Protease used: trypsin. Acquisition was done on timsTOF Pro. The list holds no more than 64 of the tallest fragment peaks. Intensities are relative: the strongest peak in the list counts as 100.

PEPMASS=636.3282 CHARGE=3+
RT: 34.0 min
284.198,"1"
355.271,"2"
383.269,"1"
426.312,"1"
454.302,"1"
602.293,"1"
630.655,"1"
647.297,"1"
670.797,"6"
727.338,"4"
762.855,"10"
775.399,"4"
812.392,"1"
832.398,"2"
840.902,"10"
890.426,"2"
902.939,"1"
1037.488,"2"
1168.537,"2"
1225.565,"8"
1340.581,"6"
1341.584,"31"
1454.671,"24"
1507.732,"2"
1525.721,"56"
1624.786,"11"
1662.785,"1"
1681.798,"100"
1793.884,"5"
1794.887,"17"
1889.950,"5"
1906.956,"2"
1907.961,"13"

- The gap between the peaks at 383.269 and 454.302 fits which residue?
  For a gap of 71.033, the match is alanine (A), with residue mass 71.037.

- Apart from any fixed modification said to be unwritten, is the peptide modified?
  Yes, it has deamidation on N7.

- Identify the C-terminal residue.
  Arginine (R).

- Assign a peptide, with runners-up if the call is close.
  LLGVAIN[Deamidated]GMFDKEDLDR (99%)

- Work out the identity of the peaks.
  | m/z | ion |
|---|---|
| 762.855 | y13++ |
| 840.902 | y15++ |
| 1225.565 | y10 |
| 670.797 | y11++ |
| 1340.581 | y11 |
| 1793.884 | y16 |
| 727.338 | y12++ |
| 775.399 | y6 |
| 1168.537 | y9 |
| 890.426 | y7 |
| 355.271 | a4 |
| 1037.488 | y8 |
| 1906.956 | prec |
| 812.392 | y14++ |
| 454.302 | b5 |
| 630.655 | prec-NH3+++ |
| 284.198 | b3 |
| 647.297 | y5 |
| 426.312 | a5 |
| 1662.785 | y15-H2O |
| 383.269 | b4 |